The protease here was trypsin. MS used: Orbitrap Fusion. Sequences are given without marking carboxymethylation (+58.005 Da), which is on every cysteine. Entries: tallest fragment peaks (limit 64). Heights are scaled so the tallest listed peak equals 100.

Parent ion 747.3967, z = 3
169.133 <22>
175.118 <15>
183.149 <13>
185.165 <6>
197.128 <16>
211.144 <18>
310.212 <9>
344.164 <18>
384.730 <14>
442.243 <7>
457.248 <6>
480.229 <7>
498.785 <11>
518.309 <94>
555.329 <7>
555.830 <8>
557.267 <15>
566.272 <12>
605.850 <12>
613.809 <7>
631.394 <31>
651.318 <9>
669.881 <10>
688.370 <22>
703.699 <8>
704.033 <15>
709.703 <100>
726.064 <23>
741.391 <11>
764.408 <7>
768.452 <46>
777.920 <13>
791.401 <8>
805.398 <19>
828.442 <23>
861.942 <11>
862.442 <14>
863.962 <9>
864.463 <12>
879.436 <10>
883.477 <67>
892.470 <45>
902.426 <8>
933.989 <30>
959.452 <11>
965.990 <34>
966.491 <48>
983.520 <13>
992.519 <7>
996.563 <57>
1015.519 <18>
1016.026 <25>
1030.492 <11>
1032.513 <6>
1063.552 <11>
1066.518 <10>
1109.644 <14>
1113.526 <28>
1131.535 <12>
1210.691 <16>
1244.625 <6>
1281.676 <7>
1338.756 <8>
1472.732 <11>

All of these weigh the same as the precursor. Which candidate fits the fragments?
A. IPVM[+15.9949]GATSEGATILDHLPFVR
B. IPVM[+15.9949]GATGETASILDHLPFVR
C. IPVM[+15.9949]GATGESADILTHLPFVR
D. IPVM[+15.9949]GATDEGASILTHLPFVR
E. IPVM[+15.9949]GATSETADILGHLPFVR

Answer: A, IPVM[+15.9949]GATSEGATILDHLPFVR.

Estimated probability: 95%
Assigned peaks:
y1	175.118
y4	518.309
y5	631.394
y6	768.452
y6^2	384.730
y7	883.477
y7^2	442.243
y8	996.563
y8^2	498.785
y9	1109.644
y9^2	555.329
y10	1210.691
y10^2	605.850
y12	1338.756
y12^2	669.881
y14^2	777.920
y15^2	828.442
y16^2	863.962
y17^2	892.470
y18^2	965.990
y19^2	1015.519
y20^3	709.703
b2	211.144
b3	310.212
b4	457.248
b9	902.426
b10	959.452
b11	1030.492
b12	1131.535
b13	1244.625
b15	1472.732
b16^2	805.398
b17^2	861.942
y18-CH4SO^2	933.989
y19-CH4SO^2	983.520
b11-CH4SO	966.491
b12-H2O	1113.526
a2	183.149
precursor-CH4SO^3	726.064
precursor-H2O^3	741.391
PV-CO internal	169.133
PV internal	197.128
PVM[+15.9949] internal	344.164
y9^2 M+1	555.830
b17^2 M+1	862.442
y16^2 M+1	864.463
y19^2 M+1	1016.026